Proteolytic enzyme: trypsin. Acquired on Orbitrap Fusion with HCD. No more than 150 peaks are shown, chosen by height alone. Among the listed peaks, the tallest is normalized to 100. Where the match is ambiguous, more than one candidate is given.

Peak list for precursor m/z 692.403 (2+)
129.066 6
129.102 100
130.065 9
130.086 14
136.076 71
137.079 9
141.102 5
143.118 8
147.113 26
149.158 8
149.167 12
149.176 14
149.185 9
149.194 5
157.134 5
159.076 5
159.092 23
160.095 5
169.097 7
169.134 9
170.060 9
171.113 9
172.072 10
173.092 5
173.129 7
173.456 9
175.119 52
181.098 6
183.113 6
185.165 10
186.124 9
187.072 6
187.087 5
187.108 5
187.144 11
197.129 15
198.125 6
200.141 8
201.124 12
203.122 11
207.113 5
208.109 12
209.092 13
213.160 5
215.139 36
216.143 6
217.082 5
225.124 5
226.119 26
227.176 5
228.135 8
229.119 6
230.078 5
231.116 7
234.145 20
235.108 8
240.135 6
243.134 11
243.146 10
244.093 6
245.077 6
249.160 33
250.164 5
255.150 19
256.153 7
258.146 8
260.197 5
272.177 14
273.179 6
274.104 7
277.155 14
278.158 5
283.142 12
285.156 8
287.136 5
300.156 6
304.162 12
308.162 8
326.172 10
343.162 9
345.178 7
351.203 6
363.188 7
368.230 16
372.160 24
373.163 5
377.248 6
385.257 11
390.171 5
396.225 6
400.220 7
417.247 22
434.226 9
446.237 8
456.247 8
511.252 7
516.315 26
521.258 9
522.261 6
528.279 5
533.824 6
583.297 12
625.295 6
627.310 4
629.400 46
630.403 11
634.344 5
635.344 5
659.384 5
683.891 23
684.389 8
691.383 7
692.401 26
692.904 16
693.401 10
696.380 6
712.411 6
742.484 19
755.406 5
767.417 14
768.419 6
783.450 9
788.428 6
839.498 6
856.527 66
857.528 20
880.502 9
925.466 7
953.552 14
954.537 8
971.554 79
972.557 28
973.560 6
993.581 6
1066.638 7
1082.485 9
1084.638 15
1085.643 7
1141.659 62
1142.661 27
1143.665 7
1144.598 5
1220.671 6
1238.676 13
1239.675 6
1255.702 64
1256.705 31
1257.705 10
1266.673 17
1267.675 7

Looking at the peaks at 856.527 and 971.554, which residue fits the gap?
Measured gap 115.027 versus residue mass 115.027: a match to aspartate (D).

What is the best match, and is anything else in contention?
KNGIDNILVIER
Estimated confidence: 99%

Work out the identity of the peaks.
175.119 is y1+, 304.162 is y2+, 417.247 is y3+, 516.315 is y4+, 629.400 is y5+, 742.484 is y6+, 856.527 is y7+, 971.554 is y8+, 1084.638 is y9+, 1141.659 is y10+, 1255.702 is y11+, 243.146 is b2+, 528.279 is b5+, 755.406 is b7+, 287.136 is y2-NH3+, 400.220 is y3-NH3+, 839.498 is y7-NH3+, 953.552 is y8-H2O+, 1238.676 is y11-NH3+, 226.119 is b2-NH3+, 283.142 is b3-NH3+, 396.225 is b4-NH3+, 511.252 is b5-NH3+, 625.295 is b6-NH3+, 683.891 is p-NH3++, 692.401 is p++, 143.118 is int GI-CO, 171.113 is int GI, 172.072 is int NG, 185.165 is int LV-CO, 200.141 is int NI-CO, 201.124 is int ID-CO, 213.160 is int LV, 215.139 is int IE-CO, 225.124 is int IE-H2O, 227.176 is int IL, 228.135 is int NI, 229.119 is int ID, 230.078 is int DN, 243.134 is int IE, 285.156 is int NGI, 343.162 is int IDN, 456.247 is int IDNI, 216.143 is int IE-CO isotope, 630.403 is y5+ isotope, 684.389 is p-NH3++ isotope, 692.904 is p++ isotope, 693.401 is p++ 2nd isotope, 857.528 is y7+ isotope, 972.557 is y8+ isotope, 973.560 is y8+ 2nd isotope, 1085.643 is y9+ isotope, 1142.661 is y10+ isotope, 1143.665 is y10+ 2nd isotope, 1239.675 is y11-NH3+ isotope, 1256.705 is y11+ isotope, 1257.705 is y11+ 2nd isotope
Likely also present: WLDSNMLSASEK, 2+, precursor 690.83. Ions: 147.113 is y1+, 363.188 is y3+, 434.226 is y4+, 521.258 is y5+, 634.344 is y6+